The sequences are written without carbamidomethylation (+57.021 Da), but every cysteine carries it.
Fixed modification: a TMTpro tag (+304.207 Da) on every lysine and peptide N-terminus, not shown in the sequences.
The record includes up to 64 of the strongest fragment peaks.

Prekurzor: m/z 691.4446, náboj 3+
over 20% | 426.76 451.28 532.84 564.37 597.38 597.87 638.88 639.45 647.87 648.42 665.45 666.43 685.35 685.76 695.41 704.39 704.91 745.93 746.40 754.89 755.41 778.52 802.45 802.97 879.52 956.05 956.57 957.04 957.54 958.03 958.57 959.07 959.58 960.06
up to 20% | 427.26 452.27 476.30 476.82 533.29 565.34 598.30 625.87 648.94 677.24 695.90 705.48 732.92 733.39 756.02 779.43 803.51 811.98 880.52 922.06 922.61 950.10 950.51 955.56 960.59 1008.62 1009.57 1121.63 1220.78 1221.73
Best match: KDVLETLTIK
Estimated confidence: secure, 99%
Mods: only the fixed ones | Calculated mass: 2071.3074 Da | Precursor mass error: +2.2 ppm | Explained intensity: 44% | Backbone bonds with an ion: 8 of 9 | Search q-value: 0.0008 | Residues the ladder does not order: K1-D2
Fragment assignments:
* 426.76 = b2^2+
* 451.28 = y1
* 452.27 = y1 isotope
* 476.30 = b3^2+
* 532.84 = b4^2+
* 564.37 = y2
* 565.34 = y2 isotope
* 597.38 = b5^2+
* 647.87 = b6^2+
* 665.45 = y3
* 666.43 = y3 isotope
* 685.76 = precursor-H2O^3+
* 695.41 = b7-H2O^2+
* 704.39 = b7^2+
* 754.89 = b8^2+
* 778.52 = y4
* 779.43 = y4 isotope
* 811.98 = b9^2+
* 879.52 = y5
* 880.52 = y5 isotope
* 1008.62 = y6
* 1009.57 = y6 isotope
* 1121.63 = y7
* 1220.78 = y8

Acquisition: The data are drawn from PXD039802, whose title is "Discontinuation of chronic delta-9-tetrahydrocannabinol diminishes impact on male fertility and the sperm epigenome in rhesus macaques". Sample: Macaca mulatta. Experimental condition: run type: fraction series; material: seminal fluid; mixed conditions: pre-THC, moderate THC, heavy THC and post-discontinuation samples plus pooled reference. The proteins were cleaved with trypsin. Spectrometer: Orbitrap Fusion. Low-resolution MS/MS; allow 0.5 m/z on fragment masses.